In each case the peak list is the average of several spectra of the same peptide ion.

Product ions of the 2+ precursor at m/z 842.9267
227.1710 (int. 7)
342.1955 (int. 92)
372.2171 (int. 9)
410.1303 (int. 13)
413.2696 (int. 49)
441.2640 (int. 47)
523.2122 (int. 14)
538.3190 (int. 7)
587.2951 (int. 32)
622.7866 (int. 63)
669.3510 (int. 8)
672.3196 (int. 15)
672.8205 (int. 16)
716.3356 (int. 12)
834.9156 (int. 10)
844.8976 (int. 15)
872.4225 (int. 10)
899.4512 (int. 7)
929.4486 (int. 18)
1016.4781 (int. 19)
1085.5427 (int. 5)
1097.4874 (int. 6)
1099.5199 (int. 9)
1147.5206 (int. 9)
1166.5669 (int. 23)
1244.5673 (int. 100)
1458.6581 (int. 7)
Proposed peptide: IIDVPMSGGVEPEVDK
ID confidence: 99%
Mods: none | Calculated monoisotopic mass: 1683.8389 Da | Order not fixed by the main ion series: G9-V10, P12-K16
Ion assignments: 227.17 (b_2), 342.20 (b_3), 413.27 (a_4), 441.26 (b_4), 538.32 (b_5), 587.30 (y_5), 622.79 (y_12++), 669.35 (b_6), 672.32 (y_13++), 672.82 (y_13++ M+1), 716.34 (y_6), 872.42 (y_8), 929.45 (y_9), 1016.48 (y_10), 1147.52 (y_11), 1244.57 (y_12), 1458.66 (y_14)

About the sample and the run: Organism of origin: Zea mays. Spectra were acquired by CID fragmentation.